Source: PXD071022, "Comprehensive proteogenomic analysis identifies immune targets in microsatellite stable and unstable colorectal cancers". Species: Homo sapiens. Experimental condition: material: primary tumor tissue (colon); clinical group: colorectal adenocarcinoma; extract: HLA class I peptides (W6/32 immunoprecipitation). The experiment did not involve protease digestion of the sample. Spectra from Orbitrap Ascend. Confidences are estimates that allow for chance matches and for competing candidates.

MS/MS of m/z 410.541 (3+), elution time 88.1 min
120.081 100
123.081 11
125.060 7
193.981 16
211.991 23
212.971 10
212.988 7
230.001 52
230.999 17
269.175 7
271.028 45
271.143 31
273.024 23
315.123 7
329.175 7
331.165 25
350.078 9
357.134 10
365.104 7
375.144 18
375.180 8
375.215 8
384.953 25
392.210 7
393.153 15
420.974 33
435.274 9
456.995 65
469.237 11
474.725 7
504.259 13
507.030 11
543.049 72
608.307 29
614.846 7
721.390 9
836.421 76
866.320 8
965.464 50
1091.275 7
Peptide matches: {"QRWHLDEVF": "fairly high"}
Modified residues: none
Elemental formula: C57H80N16O15
Theoretical neutral mass: 1228.5989 Da
Neutral mass: 1228.601 Da
Residues the ladder does not order: Q1-H4, V8-F9
Annotated peaks: 120.081 -> imm F | 474.725 -> b7-17^2+ | 608.307 -> b4 | 721.390 -> b5 | 836.421 -> b6 | 965.464 -> b7